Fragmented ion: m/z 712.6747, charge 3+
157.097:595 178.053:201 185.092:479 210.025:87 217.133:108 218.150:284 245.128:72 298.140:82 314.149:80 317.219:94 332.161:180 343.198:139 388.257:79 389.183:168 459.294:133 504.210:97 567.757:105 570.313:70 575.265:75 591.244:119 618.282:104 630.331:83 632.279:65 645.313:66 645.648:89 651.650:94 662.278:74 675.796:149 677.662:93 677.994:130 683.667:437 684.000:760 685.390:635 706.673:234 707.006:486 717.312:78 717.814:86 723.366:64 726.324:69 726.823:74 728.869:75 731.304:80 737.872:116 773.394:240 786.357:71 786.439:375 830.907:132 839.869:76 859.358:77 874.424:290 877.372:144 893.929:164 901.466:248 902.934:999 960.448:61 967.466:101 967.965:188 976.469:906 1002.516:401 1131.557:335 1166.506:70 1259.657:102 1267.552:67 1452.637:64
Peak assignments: 218.150 [y2] | 317.219 [y3] | 388.257 [y4] | 459.294 [y5] | 685.390 [y7] | 343.198 [y7++] | 786.439 [y8] | 901.466 [y9] | 1002.516 [y10] | 1131.557 [y11] | 1259.657 [y12] | 630.331 [y12++] | 737.872 [y14++] | 773.394 [y15++] | 830.907 [y16++] | 874.424 [y17++] | 902.934 [y18++] | 976.469 [y19++] | 683.667 [y20+++] | 185.092 [b2] | 332.161 [b3] | 389.183 [b4] | 591.244 [b6] | 662.278 [b7] | 877.372 [b9] | 567.757 [b11++] | 618.282 [b12++] | 675.796 [b13++] | 726.324 [b14++] | 728.869 [y14-H2O++] | 893.929 [y18-H2O++] | 967.466 [y19-H2O++] | 314.149 [b3-H2O] | 731.304 [b8-H2O] | 859.358 [b9-H2O] | 717.312 [b14-H2O++] | 157.097 [a2] | 706.673 [parent-H2O+++] | 707.006 [parent-NH3+++] | 217.133 [int PF-CO] | 245.128 [int PF] | 298.140 [int PEA] | 504.210 [int PFGSD] | 684.000 [y20+++ isotope] | 717.814 [b14-H2O++ isotope] | 726.823 [b14++ isotope] | 967.965 [y19-H2O++ isotope]
First choice: SPFGSDASQKETDTPEAAVAK
Confidence: near certain, 99%
Also possible: none close
Mods: none
Molecular formula: C90H142N24O36
Monoisotopic mass: 2135.0019 Da
Mass error: +0.2 ppm
Bonds covered: 17 of 20
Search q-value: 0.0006
Observed mass: 2135.002 Da
Stretches of unproven order: S8-Q9, P15-E16, A20-K21

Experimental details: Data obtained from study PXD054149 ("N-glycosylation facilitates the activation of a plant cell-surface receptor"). The origin of the sample is Arabidopsis thaliana. The sample: material: seedlings, MIK2-HA gel band; genotype: 35S::MIK2-HA overexpression; time: 2 weeks; medium: 1/2 MS plates; extract: anti-HA immunoprecipitation, in-gel trypsin digest. Protease used: trypsin. Fragment spectra were generated by HCD and measured on Orbitrap Fusion Lumos.